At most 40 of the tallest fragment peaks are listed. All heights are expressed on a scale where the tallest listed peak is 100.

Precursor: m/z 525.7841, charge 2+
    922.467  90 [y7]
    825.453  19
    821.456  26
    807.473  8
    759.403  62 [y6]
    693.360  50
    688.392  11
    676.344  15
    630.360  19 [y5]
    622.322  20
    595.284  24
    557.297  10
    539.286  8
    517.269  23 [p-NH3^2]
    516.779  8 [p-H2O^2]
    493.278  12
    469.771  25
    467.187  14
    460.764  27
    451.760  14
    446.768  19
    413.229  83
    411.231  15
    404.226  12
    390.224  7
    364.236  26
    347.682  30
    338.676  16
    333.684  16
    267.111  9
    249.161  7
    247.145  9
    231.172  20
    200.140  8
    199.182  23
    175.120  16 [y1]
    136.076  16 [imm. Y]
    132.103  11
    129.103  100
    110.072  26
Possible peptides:
1. KYENEVIR | 99%
Mods: none
Elemental formula: C46H75N13O15
Calculated monoisotopic mass: 1049.5506 Da
Explained intensity: 25%
Backbone bonds with an ion: 4 of 7
Protein match: Large ribosomal subunit protein uL6 (rplF, A0A8S0XAN4)
Residues: 163-170
Species: Acididesulfobacillus acetoxydans
Peptide ends: one end was not made by the enzyme

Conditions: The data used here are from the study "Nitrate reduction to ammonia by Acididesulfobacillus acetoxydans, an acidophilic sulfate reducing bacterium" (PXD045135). Sample: Acididesulfobacillus acetoxydans. Sample details: strain: DSM 29876; material: cells; medium: anoxic basal medium with glycerol and yeast extract; time: mid-exponential phase; treatment: sulfate as electron acceptor (20 mM sulfate). Digested with trypsin. The spectra come from Orbitrap Exploris 480, and fragmentation was by HCD.